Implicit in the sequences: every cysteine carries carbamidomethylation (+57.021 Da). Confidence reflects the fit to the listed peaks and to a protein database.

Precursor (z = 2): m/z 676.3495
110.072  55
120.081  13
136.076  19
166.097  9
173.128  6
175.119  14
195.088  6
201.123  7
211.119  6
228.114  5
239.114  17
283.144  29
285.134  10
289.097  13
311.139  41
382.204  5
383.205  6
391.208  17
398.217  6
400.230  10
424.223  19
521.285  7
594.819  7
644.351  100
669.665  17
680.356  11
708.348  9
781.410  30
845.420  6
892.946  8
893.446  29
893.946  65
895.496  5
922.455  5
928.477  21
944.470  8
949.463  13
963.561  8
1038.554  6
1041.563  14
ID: YFLFHPFPQR [confident]
Chemical formula: C69H90N16O13; Precursor mass error: -2.1 ppm; Intensity explained: 64%; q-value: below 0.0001; Neutral mass: 1350.684 Da; Residues the ladder does not order: P6-F7, P8-Q9
Ion assignments:
immonium H 110.072
immonium F 120.081
immonium Y 136.076
y1+ 175.119
a2+ 283.144
internal FH 285.134
b2+ 311.139
y3-NH3+ 383.205
y6++ 391.208
internal LFH 398.217
y3+ 400.230
b3+ 424.223
y8++ 521.285
y9++ 594.819
y5+ 644.351
a5+ 680.356
b5+ 708.348
y6+ 781.410
y7+ 928.477
y8+ 1041.563

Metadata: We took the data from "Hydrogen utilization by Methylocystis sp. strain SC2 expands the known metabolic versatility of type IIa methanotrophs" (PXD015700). In terms of species, the sample is from Methylocystis hydrogenophila. Conditions of this sample: strain: SC2; material: cells. Digest: trypsin. Acquired on Q Exactive.